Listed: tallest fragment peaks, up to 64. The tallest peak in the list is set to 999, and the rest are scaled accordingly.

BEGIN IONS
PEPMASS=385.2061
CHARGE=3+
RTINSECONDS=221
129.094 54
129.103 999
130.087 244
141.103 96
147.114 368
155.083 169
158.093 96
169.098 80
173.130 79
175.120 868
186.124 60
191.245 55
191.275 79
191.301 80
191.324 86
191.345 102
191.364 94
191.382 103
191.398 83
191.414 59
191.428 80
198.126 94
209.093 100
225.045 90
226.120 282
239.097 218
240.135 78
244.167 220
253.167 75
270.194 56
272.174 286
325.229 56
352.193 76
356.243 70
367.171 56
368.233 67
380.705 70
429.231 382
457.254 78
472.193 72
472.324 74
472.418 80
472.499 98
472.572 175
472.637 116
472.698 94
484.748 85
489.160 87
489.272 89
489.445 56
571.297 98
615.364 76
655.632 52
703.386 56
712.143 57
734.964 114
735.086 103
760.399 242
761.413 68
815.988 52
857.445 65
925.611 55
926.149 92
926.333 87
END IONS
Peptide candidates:
1. APQPGPSRSEK [0.99]
Chemical formula: C48H80N16O17
Precursor error: +6.7 ppm
Matched intensity: 32%
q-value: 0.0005
Protein's organism: Homo sapiens
Annotated peaks:
y1-18: 129.103
y8^2+: 429.231
y1: 147.114
y1-17: 130.087
y7: 760.399
a2: 141.103
y9-17^2+: 484.748
b2: 169.098
y6^2+: 352.193
y7^2+: 380.705
y8: 857.445
y6: 703.386

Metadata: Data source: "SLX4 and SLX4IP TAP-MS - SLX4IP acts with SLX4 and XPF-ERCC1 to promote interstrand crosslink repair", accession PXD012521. The analysed material came from Homo sapiens. Recorded for this sample: strain: HEK293T; material: cells; treatment: untreated; extract: tandem affinity purification (streptavidin and S-protein beads). Digestion was done with trypsin. The peptide ions were fragmented by HCD; the mass spectrometer was Q Exactive.